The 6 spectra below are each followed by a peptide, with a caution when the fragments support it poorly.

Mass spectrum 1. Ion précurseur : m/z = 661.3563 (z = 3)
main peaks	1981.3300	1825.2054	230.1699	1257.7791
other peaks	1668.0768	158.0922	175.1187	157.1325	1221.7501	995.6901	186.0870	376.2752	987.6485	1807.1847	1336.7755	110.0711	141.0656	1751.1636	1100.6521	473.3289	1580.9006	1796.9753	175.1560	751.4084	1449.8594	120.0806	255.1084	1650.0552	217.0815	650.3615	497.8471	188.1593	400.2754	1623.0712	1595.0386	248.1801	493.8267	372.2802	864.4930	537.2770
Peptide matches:
#1 NASEMIDK(tmt)LTLTFNR (confidence 99%)
Monoisotopic mass: 1981.0506 Da
Explained intensity: 26%
Backbone bonds with an ion: 10 of 14
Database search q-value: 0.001
Source protein: ATP synthase F(1) complex subunit gamma, mitochondrial (ATP5F1C, P36542)
Annotated peaks:
mz,ion
175.12,y1
537.28,y4
650.36,y5
751.41,y6
864.49,y7
1221.75,y8
1336.78,y9
1449.86,y10
1580.90,y11
1796.98,y13
186.09,b2
255.11,b3-H2O
158.09,a2
120.08,imm(F)
230.17,cleaved tag

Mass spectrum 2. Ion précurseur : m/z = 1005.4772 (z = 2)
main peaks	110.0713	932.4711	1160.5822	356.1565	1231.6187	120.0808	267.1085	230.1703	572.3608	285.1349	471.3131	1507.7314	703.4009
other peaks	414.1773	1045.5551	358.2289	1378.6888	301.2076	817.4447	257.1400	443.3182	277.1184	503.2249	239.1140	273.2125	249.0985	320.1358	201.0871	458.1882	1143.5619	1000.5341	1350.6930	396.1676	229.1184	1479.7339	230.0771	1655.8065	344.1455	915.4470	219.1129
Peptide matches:
#1 (tmt)-AGLTMNDIDAFEFHEA (confidence 99%)
Monoisotopic mass: 2008.9403 Da
Explained intensity: 98%
Backbone bonds with an ion: 13 of 15
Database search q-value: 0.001
Source protein: Trifunctional enzyme subunit beta, mitochondrial (HADHB, P55084)
Peptide ends: one end was not made by the enzyme
Annotated peaks:
mz,ion
356.16,y3
503.22,y4
301.21,b1
358.23,b2
471.31,b3
572.36,b4
703.40,b5
817.44,b6
932.47,b7
1045.56,b8
1160.58,b9
1231.62,b10
1378.69,b11
1507.73,b12
201.09,y2-H2O
915.45,b7-NH3
1143.56,b9-NH3
273.21,a1
443.32,a3
1350.69,a11
1479.73,a12
219.11,int(AF)
229.12,int(DI)
230.08,int(ND)
239.11,int(HE-CO)
249.10,int(HE-H2O)
257.14,int(FH-CO)
267.11,int(HE)
277.12,int(FE)
285.13,int(FH)
344.15,int(DID)
396.17,int(EFH-H2O)
414.18,int(EFH)
458.19,int(NDID)
110.07,imm(H)
120.08,imm(F)
230.17,cleaved tag

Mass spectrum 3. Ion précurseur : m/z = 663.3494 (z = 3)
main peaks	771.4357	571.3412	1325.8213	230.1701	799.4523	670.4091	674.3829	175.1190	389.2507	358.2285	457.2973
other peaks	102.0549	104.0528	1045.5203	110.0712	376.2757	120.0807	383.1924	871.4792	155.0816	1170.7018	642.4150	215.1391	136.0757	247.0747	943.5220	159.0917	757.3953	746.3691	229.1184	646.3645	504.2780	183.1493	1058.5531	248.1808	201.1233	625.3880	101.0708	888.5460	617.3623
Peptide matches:
#1 (tmt)-QVNVEMDATPGIDLTR (confidence 99%)
Monoisotopic mass: 1987.0247 Da
Explained intensity: 75%
Backbone bonds with an ion: 13 of 15
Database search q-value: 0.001
Source protein: Keratin, type I cytoskeletal 13 (KRT13, P13646)
Peptide ends: one end was not made by the enzyme
Annotated peaks:
mz,ion
175.12,y1
389.25,y3
504.28,y4
617.36,y5
674.38,y6
771.44,y7
943.52,y9
1058.55,y10
358.23,b1
457.30,b2
571.34,b3
670.41,b4
799.45,b5
1045.52,b7
642.42,a4
155.08,int(PG)
201.12,int(VE-CO)
215.14,int(LT)
229.12,int(VE)
247.07,int(MD)
383.19,int(PGID)
101.07,imm(Q)
102.05,imm(E)
104.05,imm(M)
230.17,cleaved tag

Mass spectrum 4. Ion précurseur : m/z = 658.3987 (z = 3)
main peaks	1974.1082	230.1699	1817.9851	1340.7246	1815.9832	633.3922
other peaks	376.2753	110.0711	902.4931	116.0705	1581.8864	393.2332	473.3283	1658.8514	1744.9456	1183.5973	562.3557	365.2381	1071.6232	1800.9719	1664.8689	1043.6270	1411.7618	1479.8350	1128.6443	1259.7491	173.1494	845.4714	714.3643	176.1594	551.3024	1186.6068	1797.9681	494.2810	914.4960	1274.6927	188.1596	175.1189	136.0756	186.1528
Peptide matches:
#1 (tmt)-QAADK(tmt)AAC(cam)LLPK(tmt) (confidence 70%)
Annotated peaks:
mz,ion
376.28,y1
473.33,y2
1043.63,b6
1274.69,b8
230.17,cleaved tag

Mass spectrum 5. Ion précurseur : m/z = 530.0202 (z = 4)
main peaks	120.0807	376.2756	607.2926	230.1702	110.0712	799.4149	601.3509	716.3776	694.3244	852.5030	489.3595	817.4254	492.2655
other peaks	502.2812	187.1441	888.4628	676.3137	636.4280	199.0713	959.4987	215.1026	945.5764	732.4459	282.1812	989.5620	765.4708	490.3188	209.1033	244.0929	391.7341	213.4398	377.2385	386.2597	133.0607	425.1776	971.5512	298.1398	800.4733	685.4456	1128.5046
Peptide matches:
#1 (tmt)-FDDSFSEAHSEFLK(tmt) (confidence 99%)
Monoisotopic mass: 2116.0519 Da
Explained intensity: 60%
Backbone bonds with an ion: 10 of 13
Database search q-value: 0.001
Source protein: Protein disulfide-isomerase A3 (PDIA3, P30101)
Peptide ends: one end was not made by the enzyme
Annotated peaks:
mz,ion
376.28,y1
489.36,y2
636.43,y3
765.47,y4
852.50,y5
989.56,y6
377.24,b1
492.27,b2
607.29,b3
694.32,b4
1128.50,b8
971.55,y6-H2O
676.31,b4-H2O
209.10,int(AH)
425.18,int(SEAH)
110.07,imm(H)
120.08,imm(F)
230.17,cleaved tag

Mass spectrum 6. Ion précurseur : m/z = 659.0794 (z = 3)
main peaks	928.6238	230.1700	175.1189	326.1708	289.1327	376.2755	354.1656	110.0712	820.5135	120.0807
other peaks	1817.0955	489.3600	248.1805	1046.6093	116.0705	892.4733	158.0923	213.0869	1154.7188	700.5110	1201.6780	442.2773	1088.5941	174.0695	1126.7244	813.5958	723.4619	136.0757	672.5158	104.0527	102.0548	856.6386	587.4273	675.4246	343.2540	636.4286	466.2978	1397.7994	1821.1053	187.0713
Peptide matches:
#1 (tmt)-K(tmt)LLDPEPSFLK(tmt) at M+1 (confidence 99%)
Monoisotopic mass: 1973.2170 Da
Explained intensity: 54%
Backbone bonds with an ion: 9 of 10
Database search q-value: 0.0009
Source protein: Gasdermin-C (GSDMC, Q9BYG8)
Annotated peaks:
mz,ion
376.28,y1
489.36,y2
636.43,y3
723.46,y4
820.51,y5
1046.61,y7
587.43,b1
700.51,b2
813.60,b3
928.62,b4
1154.72,b6
672.52,a2
1126.72,a6
326.17,int(LDP)
102.05,imm(E)
120.08,imm(F)
230.17,cleaved tag

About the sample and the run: The sample was sourced from Homo sapiens. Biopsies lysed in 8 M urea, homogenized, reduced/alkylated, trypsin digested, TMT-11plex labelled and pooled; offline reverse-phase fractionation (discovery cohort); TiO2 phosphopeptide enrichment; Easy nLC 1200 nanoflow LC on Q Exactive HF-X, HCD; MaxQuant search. Protein cleavage by trypsin. Instrument used: Q Exactive HF-X. Where isotope peaks gave a fragment's charge, it was converted to its singly charged m/z.